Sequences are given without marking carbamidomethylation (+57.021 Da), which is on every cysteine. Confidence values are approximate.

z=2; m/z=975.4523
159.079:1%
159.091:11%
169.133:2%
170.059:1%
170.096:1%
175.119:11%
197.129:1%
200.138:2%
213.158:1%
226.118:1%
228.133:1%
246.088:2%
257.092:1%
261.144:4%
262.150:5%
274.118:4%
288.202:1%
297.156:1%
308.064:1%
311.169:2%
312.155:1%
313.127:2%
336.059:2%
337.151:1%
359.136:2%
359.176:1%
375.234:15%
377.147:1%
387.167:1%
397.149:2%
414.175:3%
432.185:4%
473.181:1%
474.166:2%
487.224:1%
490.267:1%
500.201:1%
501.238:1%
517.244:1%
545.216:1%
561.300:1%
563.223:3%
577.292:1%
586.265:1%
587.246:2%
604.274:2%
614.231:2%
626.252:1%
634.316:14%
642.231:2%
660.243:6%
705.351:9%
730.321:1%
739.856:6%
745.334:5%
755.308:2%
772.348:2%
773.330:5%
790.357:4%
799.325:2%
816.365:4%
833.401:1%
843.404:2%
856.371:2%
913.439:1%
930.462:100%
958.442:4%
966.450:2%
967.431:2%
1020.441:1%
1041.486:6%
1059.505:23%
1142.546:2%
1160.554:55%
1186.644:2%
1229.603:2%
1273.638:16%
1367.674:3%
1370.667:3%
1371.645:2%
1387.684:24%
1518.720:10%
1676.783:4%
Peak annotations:
y9 930.46
y11 1160.55
y13 1387.68
y10 1059.51
y12 1273.64
y3 375.23
y6 634.32
y1 175.12
imm. W 159.09
y14 1518.72
y7 705.35
y10-H2O 1041.49
b6-NH3 660.24
b7-NH3 773.33
y2 262.15
y16 1676.78
b7 790.36
b4 432.19
b2 274.12
b5 563.22
y13-NH3 1370.67
b4-H2O 414.18
b3-H2O 313.13
p-H2O 2+ 966.45
int MN 246.09
y11-H2O 1142.55
b7-H2O 772.35
int NL-CO 200.14
b9 1020.44
b5-H2O 545.22
y8 833.40
y9-NH3 913.44
y5 577.29
int PQ 226.12
int NL 228.13
int PQA 297.16
y4 490.27
int MNL 359.18
int SGTM 377.15
Possible identities:
1. WSGTMNLTEPQAGSDLSR - 99%
Mods: none
Formula: C81H128N24O30S
Matched intensity: 81%
Bonds covered: 15 of 17
Organism: Ruegeria pomeroyi
Measured neutral mass: 1948.890 Da
Stretches of unproven order: W1-S2, G3-T4

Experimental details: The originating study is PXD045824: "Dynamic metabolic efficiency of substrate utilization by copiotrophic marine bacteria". The study covers Alteromonas macleodii and Ruegeria pomeroyi DSS-3. Protein extracts, tryptic digest; trap and C18 Reprosil-Gold nanoLC column, 190 min formic acid/acetonitrile gradient; Orbitrap Fusion, orbitrap MS1 at 240000 resolution, data-dependent ion-trap MS/MS, label-free. Sample conditions: strain: DSS-3; material: cells; medium: acetate. The protease here was trypsin. Data acquired on Orbitrap Fusion.